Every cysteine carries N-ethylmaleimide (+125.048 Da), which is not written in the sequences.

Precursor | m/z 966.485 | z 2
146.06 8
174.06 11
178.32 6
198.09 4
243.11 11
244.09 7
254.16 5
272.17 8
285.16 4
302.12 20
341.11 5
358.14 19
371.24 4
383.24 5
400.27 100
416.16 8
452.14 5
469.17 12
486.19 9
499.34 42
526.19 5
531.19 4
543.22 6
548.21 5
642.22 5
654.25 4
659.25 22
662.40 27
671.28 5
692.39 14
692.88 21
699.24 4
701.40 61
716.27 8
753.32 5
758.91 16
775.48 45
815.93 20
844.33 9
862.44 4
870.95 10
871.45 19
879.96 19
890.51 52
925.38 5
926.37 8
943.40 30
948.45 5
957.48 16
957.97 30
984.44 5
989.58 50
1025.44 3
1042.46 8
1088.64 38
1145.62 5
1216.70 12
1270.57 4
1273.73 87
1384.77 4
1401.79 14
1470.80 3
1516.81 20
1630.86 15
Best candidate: [Acetyl]-MQNDQGQVVDLYVPRK (confidence 0.99)
Modifications: acetylation on the N-terminus
Molecular formula: C83H134N24O27S
Intensity explained: 91%
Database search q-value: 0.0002
Measured neutral mass: 1930.955 Da
Order not fixed by the main ion series: P14-K16
Fragment annotation: y3 (400.27), y11 (1273.73), y12²⁺ (701.40), y7 (890.51), y8 (989.58), y6 (775.48), y4 (499.34), y9 (1088.64), b8 (943.40), precursor-NH3²⁺ (957.97), y5 (662.40), b5 (659.25), y12-NH3²⁺ (692.88), y14²⁺ (815.93), y13 (1516.81), b2 (302.12), y15²⁺ (879.96), internal-QND (358.14), y15-NH3²⁺ (871.45), y13²⁺ (758.91), precursor-H2O²⁺ (957.48), y14 (1630.86), y12 (1401.79), y12-H2O²⁺ (692.39), y10 (1216.70), b1 (174.06), internal-QN (243.11), y15-H2O²⁺ (870.95), internal-QNDQ (486.19), b7 (844.33), b3 (416.16), b6 (716.27), b8-NH3 (926.37), a1 (146.06), b9 (1042.46), internal-DQ (244.09), b8-H2O (925.38), internal-PR (254.16), b5-NH3 (642.22), y3-NH3 (383.24), b6-NH3 (699.24), y12-NH3 (1384.77), b11 (1270.57), internal-GQV (285.16), b4 (531.19), b9-NH3 (1025.44)

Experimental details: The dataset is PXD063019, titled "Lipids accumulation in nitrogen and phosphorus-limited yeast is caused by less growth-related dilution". Organisms in this study: Yarrowia lipolytica and Rhodotorula toruloides. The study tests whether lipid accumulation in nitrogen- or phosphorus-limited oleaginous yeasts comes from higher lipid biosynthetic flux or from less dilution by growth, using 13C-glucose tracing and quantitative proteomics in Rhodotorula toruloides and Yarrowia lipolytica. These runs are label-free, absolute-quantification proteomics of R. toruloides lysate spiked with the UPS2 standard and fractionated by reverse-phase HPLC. enzyme=trypsin. Fragmentation by HCD.